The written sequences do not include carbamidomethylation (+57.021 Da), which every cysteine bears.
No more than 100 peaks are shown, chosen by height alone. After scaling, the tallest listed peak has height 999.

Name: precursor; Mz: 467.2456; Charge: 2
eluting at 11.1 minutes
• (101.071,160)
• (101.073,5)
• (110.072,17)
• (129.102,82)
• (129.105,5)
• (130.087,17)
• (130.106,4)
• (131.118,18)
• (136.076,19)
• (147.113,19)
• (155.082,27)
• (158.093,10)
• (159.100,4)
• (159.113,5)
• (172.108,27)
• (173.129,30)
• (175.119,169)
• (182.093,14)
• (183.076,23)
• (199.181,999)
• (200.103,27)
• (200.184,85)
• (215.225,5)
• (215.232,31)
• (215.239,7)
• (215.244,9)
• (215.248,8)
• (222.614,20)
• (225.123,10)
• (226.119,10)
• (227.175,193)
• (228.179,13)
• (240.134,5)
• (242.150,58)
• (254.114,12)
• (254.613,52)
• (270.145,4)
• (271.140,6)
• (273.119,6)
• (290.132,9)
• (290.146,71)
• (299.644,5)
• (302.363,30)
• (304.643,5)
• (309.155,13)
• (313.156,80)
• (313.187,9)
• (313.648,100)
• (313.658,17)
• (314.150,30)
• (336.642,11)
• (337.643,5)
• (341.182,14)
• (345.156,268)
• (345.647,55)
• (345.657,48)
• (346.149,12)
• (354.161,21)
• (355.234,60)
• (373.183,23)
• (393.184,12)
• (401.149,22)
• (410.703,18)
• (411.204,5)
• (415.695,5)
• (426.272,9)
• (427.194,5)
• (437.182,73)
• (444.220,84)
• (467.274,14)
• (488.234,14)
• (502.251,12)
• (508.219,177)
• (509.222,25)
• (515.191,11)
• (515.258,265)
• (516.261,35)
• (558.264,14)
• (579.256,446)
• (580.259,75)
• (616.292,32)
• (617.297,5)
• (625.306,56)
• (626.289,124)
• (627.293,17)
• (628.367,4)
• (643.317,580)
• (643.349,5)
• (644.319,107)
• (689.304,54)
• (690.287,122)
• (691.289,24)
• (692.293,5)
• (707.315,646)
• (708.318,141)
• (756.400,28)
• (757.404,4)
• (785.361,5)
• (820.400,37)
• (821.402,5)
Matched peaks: 175.119 = y1, 290.146 = y2, 437.182 = y3, 508.219 = y4, 254.613 = y4++, 579.256 = y5, 290.132 = y5++, 707.315 = y6, 354.161 = y6++, 820.400 = y7, 410.703 = y7++, 227.175 = b2, 355.234 = b3, 426.272 = b4, 158.093 = y1-NH3, 273.119 = y2-NH3, 373.183 = y3-CH4SO, 444.220 = y4-CH4SO, 222.614 = y4-CH4SO++, 515.258 = y5-CH4SO, 643.317 = y6-CH4SO, 689.304 = y6-H2O, 690.287 = y6-NH3, 345.156 = y6-H2O++, 345.647 = y6-NH3++, 756.400 = y7-CH4SO, 199.181 = a2, 172.108 = internal-QA-CO, 200.103 = internal-QA, 242.150 = internal-IQ, 271.140 = internal-QAA, 313.187 = internal-IQA, 101.071 = Q immonium, 200.184 = a2 isotope, 228.179 = b2 isotope, 345.657 = y6-H2O++ isotope, 346.149 = y6-NH3++ isotope, 411.204 = y7++ isotope, 509.222 = y4 isotope, 516.261 = y5-CH4SO isotope, 580.259 = y5 isotope, 644.319 = y6-CH4SO isotope, 691.289 = y6-NH3 isotope, 692.293 = y6-NH3 2nd isotope, 708.318 = y6 isotope, 757.404 = y7-CH4SO isotope, 821.402 = y7 isotope
Potential peptides:
1. LIQAAM(ox)DR (prob. 99%)
Mods: oxidation on M6
Monoisotopic mass: 932.4750 Da
Intensity explained: 84%
Bonds covered: 7 of 7
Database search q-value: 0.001
Observed mass: 932.477 Da
Order taken from the database: none

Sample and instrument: The sample derives from Legionella pneumophila. The protease here was trypsin. Fragment spectra were generated by HCD and measured on Q Exactive.